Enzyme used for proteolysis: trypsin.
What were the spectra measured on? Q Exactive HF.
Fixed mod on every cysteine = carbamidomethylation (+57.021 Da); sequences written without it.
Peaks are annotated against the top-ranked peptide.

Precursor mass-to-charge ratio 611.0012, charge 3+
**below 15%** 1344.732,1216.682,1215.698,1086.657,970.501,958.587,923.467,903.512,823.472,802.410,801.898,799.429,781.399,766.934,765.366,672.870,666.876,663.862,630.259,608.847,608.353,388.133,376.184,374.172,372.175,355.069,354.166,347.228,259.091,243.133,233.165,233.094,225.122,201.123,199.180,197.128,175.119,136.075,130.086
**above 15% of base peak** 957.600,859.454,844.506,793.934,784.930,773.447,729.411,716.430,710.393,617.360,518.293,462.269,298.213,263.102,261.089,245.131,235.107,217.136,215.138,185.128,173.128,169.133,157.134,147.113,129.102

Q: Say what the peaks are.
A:
147.113 y1
347.228 y3
518.293 y5
617.360 y6
716.430 y7
957.600 y9
1086.657 y10
1215.698 y11
608.353 y11++
1344.732 y12
672.870 y12++
729.411 y13++
793.934 y14++
859.454 y15++
245.131 b2
374.172 b3
129.102 y1-H2O
130.086 y1-NH3
663.862 y12-H2O++
784.930 y14-H2O++
217.136 a2
173.128 int SL-CO
201.123 int SL
215.138 int EL-CO
225.122 int EL-H2O
233.094 int ME-CO
243.133 int EL
259.091 int EE
261.089 int ME
354.166 int ELE-H2O
372.175 int ELE
388.133 int EEE

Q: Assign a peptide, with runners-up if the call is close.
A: IMELEEELKVVGNSLK, 0.99

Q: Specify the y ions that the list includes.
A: y1, y3, y5, y6, y7, y9, y10, y11, y12, y13, y14 and y15.